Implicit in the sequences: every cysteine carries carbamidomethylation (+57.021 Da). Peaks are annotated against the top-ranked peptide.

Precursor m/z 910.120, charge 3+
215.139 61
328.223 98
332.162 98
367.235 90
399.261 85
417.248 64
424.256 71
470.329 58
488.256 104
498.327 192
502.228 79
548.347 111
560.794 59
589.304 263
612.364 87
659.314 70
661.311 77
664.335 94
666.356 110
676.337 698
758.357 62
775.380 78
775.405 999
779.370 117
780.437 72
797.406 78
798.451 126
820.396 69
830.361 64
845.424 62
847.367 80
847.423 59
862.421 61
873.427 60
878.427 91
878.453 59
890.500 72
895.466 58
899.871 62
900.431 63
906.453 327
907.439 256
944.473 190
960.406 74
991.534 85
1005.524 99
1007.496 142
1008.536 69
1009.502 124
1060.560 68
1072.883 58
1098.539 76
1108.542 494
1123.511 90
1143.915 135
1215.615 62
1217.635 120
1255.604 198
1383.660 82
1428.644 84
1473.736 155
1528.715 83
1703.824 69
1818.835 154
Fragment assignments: 488.256 y4, 589.304 y5, 676.337 y6, 775.405 y7, 906.453 y8, 1007.496 y9, 1108.542 y10, 1255.604 y11, 1383.660 y12, 215.139 b2, 328.223 b3, 399.261 b4, 498.327 b5, 612.364 b7, 798.451 b8, 1217.635 b12, 1473.736 b14, 659.314 y6-NH3, 900.431 y16-NH3^2+, 780.437 b8-H2O, 895.466 b9-NH3, 1703.824 b16-H2O, 332.162 internal TMV
Putative IDs:
  TLLAVGGWNFGTQQFTTMVSTQANR | almost certain, 99%
Mods: none; Elemental formula: C120H186N34O37S; Bond coverage: 16 of 24; Protein: chitinase (LOC116043514, A0A8D0AGS5); Position in protein: 92-116; Observed mass: 2727.338 Da; Order not shown by the fragments: T1-L2, N9-T12, Q22-R25

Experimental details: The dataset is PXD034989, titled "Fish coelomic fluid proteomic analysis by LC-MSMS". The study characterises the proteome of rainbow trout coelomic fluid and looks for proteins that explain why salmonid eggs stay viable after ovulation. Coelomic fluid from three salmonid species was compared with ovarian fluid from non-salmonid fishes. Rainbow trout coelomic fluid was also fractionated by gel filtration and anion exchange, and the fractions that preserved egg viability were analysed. Protease: trypsin. The measurements were made on timsTOF Pro.